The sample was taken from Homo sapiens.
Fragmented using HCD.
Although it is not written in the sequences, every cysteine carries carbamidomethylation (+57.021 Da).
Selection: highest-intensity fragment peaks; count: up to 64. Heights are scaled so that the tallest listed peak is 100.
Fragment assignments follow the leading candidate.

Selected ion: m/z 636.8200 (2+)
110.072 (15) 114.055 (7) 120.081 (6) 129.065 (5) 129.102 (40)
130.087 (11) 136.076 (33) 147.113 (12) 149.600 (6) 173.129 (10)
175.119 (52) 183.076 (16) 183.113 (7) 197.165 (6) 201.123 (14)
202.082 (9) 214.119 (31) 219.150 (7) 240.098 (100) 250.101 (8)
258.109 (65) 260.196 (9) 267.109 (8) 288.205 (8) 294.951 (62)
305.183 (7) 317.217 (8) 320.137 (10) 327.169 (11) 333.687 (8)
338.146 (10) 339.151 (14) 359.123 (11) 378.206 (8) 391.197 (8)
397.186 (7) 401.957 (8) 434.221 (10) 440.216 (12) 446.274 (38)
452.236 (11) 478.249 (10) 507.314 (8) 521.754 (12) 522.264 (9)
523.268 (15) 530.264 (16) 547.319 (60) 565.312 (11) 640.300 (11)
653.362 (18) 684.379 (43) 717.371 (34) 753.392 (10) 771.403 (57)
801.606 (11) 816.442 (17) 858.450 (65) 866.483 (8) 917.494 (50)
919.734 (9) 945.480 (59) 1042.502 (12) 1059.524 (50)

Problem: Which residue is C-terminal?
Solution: The residue is arginine (R).

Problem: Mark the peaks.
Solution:
* 110.072 = immonium H
* 175.119 = y1
* 202.082 = NS internal
* 214.119 = b3
* 288.205 = y2
* 333.687 = y6-H2O++
* 397.186 = b5-H2O
* 446.274 = y4
* 521.754 = y10-NH3++
* 530.264 = y10++
* 547.319 = y5
* 684.379 = y6
* 753.392 = y7-H2O
* 771.403 = y7
* 858.450 = y8
* 945.480 = y9
* 1042.502 = y10-NH3
* 1059.524 = y10

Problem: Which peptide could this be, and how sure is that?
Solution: GGVNSSSHTGTLR
Conf.: 0.99

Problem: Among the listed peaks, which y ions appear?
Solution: y1, y2, y4, y5, y6, y7, y8, y9 and y10.

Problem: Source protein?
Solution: Tyrosine-protein kinase Fyn (FYN, P06241), residues 65 to 77.

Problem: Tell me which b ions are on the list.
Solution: b3.